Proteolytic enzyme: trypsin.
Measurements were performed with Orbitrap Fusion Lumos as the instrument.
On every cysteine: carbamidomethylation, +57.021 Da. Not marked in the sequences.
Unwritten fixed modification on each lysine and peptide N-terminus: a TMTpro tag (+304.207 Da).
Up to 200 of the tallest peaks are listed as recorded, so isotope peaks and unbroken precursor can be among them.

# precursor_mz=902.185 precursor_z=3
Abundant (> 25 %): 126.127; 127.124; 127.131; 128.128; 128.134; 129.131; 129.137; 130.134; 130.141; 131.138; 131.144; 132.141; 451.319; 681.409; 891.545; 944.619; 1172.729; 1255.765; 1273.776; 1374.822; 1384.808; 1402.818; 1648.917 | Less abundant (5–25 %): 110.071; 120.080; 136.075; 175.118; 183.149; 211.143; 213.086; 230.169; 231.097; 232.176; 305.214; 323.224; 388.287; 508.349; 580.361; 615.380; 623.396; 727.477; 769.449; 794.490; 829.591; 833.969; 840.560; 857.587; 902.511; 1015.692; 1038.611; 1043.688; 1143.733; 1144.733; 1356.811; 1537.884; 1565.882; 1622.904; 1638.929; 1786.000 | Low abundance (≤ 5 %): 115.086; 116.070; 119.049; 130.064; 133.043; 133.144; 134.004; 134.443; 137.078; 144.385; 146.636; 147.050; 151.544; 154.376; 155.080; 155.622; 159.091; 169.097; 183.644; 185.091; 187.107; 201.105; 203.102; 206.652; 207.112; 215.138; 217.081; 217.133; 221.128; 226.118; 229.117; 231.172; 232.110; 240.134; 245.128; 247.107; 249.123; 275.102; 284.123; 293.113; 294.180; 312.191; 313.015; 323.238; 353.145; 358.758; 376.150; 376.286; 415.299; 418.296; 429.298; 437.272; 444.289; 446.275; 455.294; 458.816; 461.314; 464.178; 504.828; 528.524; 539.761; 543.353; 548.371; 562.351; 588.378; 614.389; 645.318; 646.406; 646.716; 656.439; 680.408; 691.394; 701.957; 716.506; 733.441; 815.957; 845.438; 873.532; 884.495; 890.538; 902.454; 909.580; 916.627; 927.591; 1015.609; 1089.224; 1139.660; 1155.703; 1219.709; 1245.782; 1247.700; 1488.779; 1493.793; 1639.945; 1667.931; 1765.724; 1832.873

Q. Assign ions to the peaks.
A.
451.319 y1
580.361 y2
681.409 y3
794.490 y4
891.545 y5
446.275 y5^2
1038.611 y6
1139.660 y7
461.314 b1
857.587 b5
429.298 b5^2
944.619 b6
1043.688 b7
1172.729 b8
1273.776 b9
1402.818 b10
1565.882 b11
833.969 b12^2
562.351 y2-H2O
873.532 y5-H2O
437.272 y5-H2O^2
543.353 b2-NH3
656.439 b3-NH3
727.477 b4-NH3
840.560 b5-NH3
927.591 b6-NH3
1155.703 b8-NH3
1255.765 b9-H2O
1384.808 b10-H2O
1648.917 b12-H2O
829.591 a5
916.627 a6
1015.692 a7
1144.733 a8
1245.782 a9
1374.822 a10
1537.884 a11
169.097 int SV-H2O
183.149 int PL-CO
187.107 int SV
203.102 int ET-CO
211.143 int PL
213.086 int ET-H2O
215.138 int LT
217.133 int FP-CO
221.128 int TF-CO
229.117 int VE
231.097 int ET
245.128 int FP
249.123 int TF
275.102 int EY-H2O
293.113 int EY
294.180 int PLT-H2O
312.191 int PLT
120.080 immonium F
136.075 immonium Y
305.214 cleaved tag
126.127 reporter ion
127.124 reporter ion
127.131 reporter ion
128.128 reporter ion
128.134 reporter ion
129.131 reporter ion
129.137 reporter ion
130.134 reporter ion
130.141 reporter ion
131.138 reporter ion
131.144 reporter ion
132.141 reporter ion
133.144 reporter ion
137.078 immonium Y isotope

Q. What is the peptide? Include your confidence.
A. RVLALSVETEYTFPLTEK, very high, 99%

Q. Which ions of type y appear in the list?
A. y1, y2, y3, y4, y5, y6 and y7.

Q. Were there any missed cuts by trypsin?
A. 1, C-terminal to R1.

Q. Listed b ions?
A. b1, b5, b6, b7, b8, b9, b10, b11 and b12.